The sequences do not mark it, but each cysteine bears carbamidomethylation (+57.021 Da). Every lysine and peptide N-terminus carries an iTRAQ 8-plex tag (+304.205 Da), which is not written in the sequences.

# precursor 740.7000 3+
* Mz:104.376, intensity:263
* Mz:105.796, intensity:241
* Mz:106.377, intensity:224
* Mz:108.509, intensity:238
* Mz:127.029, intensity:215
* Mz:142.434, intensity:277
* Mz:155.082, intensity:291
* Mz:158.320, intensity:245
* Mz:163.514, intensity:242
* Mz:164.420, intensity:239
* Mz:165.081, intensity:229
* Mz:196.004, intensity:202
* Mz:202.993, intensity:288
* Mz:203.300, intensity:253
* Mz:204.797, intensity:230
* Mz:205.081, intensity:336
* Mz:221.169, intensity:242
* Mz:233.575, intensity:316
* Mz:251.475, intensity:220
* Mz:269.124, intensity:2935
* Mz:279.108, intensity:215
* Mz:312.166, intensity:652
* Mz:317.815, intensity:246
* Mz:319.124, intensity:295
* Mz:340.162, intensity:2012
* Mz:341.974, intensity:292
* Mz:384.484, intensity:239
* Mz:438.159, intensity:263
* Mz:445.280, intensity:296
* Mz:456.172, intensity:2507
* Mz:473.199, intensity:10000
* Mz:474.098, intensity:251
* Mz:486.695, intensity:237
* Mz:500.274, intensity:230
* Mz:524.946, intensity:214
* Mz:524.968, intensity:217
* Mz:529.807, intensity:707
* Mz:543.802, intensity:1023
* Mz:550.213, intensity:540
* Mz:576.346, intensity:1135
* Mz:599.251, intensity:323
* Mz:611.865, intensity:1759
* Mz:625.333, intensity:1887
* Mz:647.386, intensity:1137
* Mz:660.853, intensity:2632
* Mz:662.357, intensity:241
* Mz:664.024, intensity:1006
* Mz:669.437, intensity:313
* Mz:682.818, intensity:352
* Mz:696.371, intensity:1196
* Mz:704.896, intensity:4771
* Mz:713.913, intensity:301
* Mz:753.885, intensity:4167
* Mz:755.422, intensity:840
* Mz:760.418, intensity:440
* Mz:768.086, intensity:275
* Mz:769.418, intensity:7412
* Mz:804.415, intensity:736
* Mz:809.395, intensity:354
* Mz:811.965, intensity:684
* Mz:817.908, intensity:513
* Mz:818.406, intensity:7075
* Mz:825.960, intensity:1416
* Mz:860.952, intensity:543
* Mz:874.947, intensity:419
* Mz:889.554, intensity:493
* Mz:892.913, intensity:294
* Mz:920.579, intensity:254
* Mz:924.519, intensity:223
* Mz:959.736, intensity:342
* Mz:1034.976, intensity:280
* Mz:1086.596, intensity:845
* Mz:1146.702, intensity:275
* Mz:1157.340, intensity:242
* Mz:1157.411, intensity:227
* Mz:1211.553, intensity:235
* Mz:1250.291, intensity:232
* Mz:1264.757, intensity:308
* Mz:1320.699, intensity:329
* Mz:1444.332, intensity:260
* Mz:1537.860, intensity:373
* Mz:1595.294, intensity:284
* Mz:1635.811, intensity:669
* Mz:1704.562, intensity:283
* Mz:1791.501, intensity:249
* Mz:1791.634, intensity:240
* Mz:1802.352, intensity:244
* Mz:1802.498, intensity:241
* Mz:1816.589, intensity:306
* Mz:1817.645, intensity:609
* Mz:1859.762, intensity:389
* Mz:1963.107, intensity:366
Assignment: unknown

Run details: The biological material was derived from Phaeodactylum tricornutum. Spectra from LTQ Orbitrap Velos.